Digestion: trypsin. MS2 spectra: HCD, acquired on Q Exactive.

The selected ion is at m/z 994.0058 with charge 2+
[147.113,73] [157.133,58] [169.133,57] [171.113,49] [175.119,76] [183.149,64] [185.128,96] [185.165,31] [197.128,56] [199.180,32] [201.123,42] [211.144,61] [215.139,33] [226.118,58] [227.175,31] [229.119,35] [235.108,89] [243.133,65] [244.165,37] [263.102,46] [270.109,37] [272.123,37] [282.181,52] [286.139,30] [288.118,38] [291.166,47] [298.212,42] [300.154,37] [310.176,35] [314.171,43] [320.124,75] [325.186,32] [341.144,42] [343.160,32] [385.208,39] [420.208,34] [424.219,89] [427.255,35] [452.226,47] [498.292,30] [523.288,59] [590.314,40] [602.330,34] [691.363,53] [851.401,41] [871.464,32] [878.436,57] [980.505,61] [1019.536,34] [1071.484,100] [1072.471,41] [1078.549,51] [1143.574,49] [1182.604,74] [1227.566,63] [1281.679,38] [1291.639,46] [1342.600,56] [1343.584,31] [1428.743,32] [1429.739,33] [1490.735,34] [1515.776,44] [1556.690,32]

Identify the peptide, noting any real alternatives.
IGETASFVYNTITGIQ(+0.98)SGK
Probability correct: 99%
Next best: none in contention

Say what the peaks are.
y1 at 147.11 | b2 at 171.11 | y3 at 291.17 | b3 at 300.15 | y4 at 420.21 | y6 at 590.31 | y7 at 691.36 | y10 at 1019.54 | y11 at 1182.60 | y13 at 1428.74 | y13 isotope at 1429.74 | y14 at 1515.78

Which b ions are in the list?
b2 and b3.

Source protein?
Branched-chain-amino-acid aminotransferase (Cthe_0856, A3DDR1, Acetivibrio thermocellus), residues 326 to 344.

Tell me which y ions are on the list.
y1, y3, y4, y6, y7, y10, y11, y13 and y14.

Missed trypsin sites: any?
There are none.